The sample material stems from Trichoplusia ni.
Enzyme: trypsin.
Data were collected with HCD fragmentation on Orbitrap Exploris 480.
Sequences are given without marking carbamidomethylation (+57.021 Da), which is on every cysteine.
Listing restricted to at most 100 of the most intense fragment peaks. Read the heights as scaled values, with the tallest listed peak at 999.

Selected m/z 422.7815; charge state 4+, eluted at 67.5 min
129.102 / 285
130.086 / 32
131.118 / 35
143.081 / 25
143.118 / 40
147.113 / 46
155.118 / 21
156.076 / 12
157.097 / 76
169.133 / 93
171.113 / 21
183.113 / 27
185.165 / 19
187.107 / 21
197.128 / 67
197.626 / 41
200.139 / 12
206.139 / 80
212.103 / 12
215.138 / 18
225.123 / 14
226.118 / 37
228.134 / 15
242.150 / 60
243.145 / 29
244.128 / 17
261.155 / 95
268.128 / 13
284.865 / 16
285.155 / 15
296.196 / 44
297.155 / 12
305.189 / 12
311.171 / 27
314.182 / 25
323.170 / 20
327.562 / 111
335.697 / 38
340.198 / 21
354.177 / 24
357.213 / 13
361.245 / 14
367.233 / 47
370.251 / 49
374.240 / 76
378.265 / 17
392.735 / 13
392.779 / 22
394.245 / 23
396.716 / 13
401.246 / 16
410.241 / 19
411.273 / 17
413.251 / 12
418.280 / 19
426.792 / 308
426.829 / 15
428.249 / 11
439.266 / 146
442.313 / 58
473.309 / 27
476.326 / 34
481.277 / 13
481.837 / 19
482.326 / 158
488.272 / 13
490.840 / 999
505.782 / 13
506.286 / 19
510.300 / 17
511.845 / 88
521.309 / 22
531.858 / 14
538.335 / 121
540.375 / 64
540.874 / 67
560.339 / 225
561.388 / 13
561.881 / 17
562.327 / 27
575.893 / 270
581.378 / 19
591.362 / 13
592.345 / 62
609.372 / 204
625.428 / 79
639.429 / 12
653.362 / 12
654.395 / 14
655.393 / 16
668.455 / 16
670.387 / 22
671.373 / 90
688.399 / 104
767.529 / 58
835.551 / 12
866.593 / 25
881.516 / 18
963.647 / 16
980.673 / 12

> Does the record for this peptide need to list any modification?
None to report.

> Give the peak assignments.
mz,ion
147.113,y1
392.779,y6^2+
442.313,y7^2+
980.673,y8
490.840,y8^2+
327.562,y8^3+
540.375,y9^2+
575.893,y10^2+
625.428,y11^2+
243.145,b2
340.198,b3
439.266,b4
538.335,b5
609.372,b6
305.189,b6^2+
129.102,y1-18
130.086,y1-17
200.139,y3-17^2+
668.455,y5-17
767.529,y6-17
866.593,y7-17
963.647,y8-17
482.326,y8-17^2+
531.858,y9-17^2+
226.118,b2-17
323.170,b3-17
521.309,b5-17
261.155,b5-17^2+
591.362,b6-18
592.345,b6-17
394.245,b8-18^2+
411.273,a4
581.378,a6
418.280,p-18^4+
143.118,internal-VA-28
169.133,internal-PV-28
171.113,internal-VA
197.128,internal-PV
212.103,internal-NP
296.196,internal-PVV
311.171,internal-NPV
367.233,internal-PVVA
410.241,internal-NPVV
540.874,y9^2+ iso1

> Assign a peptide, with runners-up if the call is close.
KNPVVAVPVVLRRLK - almost certain

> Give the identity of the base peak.
The annotation at m/z 490.840 is y8^2+, which stands for the last 8 residues (PVVLRRLK), charge 2+.

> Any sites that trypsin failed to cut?
Uncut after K1, R12 and R13; total 3.

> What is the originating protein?
Paired amphipathic helix protein Sin3b (LOC113504319, A0A7E5WQC9), residues 813 to 827; it is shared, with other genes numbering 1.

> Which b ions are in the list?
b2, b3, b4, b5 and b6.